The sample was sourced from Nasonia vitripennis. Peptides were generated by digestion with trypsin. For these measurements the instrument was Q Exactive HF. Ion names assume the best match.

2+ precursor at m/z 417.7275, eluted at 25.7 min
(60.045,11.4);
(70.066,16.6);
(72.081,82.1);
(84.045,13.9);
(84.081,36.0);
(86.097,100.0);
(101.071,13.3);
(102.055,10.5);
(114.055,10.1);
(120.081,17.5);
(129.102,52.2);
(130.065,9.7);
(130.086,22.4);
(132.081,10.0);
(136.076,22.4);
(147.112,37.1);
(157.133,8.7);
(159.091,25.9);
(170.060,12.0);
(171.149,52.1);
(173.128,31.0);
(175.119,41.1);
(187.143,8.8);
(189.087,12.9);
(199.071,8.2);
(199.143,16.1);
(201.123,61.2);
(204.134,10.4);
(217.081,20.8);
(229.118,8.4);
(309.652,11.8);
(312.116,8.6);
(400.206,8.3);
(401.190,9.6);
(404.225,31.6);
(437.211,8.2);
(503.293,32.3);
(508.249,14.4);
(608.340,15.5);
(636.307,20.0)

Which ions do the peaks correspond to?
- y1 +R, 175.119
- y3 +FD, 437.211
- y4 +A, 508.249
- y5 +Q, 636.307
- b2 +VV, 199.143
- y5-H2O++, 309.652
- a2, 171.149
- imm V, 72.081
- imm Q-NH3, 84.045
- imm Q, 101.071
- imm F, 120.081

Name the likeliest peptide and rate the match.
VVQAFDR
Reliability: 0.98

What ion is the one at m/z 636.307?
Peak at m/z 636.307, assigned y5: the last 5 residues (QAFDR), charge 1+.

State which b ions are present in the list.
b2.

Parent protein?
E3 ubiquitin protein ligase (A0A7M7HCZ5), residues 152 to 158 (shared; other genes: 3).

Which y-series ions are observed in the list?
y1, y3, y4 and y5.